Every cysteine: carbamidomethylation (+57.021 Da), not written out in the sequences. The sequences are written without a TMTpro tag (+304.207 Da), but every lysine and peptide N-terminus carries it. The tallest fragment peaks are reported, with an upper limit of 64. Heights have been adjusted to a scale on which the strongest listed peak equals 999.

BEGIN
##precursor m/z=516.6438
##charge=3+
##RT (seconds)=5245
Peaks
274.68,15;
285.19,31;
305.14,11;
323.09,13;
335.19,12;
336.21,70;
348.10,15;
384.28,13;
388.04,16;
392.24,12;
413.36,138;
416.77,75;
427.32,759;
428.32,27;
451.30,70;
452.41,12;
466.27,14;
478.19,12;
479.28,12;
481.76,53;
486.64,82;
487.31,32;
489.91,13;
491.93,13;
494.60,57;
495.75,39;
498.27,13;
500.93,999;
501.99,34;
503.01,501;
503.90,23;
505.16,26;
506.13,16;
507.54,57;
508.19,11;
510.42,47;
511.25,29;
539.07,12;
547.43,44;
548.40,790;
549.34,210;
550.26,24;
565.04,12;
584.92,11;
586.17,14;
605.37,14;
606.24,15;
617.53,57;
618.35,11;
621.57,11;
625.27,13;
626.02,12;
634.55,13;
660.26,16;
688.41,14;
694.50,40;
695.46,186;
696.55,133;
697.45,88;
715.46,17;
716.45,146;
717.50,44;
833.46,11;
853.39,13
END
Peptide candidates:
  SPQVHFPK	confident
Modifications: only the fixed ones
Elemental formula: C60[13C]14H116N14[15N]4O17
Error: -1.4 ppm
Share of listed intensity explained: 58%
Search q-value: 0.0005
Organism: Homo sapiens
Order taken from the database: S1-V4
Interpreted peaks:
y4(2+): 416.77
b5(2+): 427.32
y1: 451.30
y1 13C: 452.41
b6(2+): 500.93
y2: 548.40
y3: 695.46
b4: 716.45
b4 13C: 717.50

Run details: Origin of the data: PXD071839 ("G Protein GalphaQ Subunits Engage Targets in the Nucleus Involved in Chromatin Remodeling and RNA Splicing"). The sample was taken from Homo sapiens. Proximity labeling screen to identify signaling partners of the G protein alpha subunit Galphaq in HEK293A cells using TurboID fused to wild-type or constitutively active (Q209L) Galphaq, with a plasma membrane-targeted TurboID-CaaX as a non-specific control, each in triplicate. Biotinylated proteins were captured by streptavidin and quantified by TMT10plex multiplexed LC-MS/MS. Experimental condition: strain: HEK293A; material: cells; extract: streptavidin pulldown of biotinylated proteins; multiplexed conditions: Galphaq(Q209L)-TurboID, Galphaq(wild type)-TurboID, TurboID-CaaX control. Cleaved with trypsin. Acquisition: CID on Orbitrap Fusion. Low-resolution MS/MS; allow 0.5 m/z on fragment masses.